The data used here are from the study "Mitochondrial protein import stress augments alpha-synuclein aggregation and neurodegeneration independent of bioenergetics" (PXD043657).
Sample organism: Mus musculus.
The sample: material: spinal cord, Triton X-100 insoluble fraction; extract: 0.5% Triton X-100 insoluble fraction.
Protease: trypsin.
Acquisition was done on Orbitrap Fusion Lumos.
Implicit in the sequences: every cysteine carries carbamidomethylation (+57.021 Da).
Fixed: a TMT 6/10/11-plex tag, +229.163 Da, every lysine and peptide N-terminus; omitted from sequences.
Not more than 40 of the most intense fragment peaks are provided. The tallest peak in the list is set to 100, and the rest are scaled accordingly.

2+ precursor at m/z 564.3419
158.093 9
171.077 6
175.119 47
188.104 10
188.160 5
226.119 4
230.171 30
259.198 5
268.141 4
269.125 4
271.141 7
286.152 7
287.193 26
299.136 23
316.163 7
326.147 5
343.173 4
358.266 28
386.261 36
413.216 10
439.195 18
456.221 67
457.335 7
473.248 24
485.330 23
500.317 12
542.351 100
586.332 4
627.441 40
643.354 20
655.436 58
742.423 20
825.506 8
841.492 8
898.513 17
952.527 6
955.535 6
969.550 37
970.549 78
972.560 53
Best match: GVVGLP(+15.99)GQR
How sure: 75%
Next best: other 25%
Fragment assignments: y(1) at 175.119 | y(4) at 473.248 | y(5) at 586.332 | y(6) at 643.354 | y(7) at 742.423 | y(8) at 841.492 | b(1) at 287.193 | b(2) at 386.261 | b(3) at 485.330 | b(4) at 542.351 | b(5) at 655.436 | b(7) at 825.506 | y(1)-17 at 158.093 | y(2)-17 at 286.152 | y(3)-17 at 343.173 | y(4)-17 at 456.221 | a(1) at 259.198 | a(2) at 358.266 | a(3) at 457.335 | a(5) at 627.441 | int P(+15.99)G at 171.077 | int P(+15.99)GQ at 299.136 | tag ion at 230.171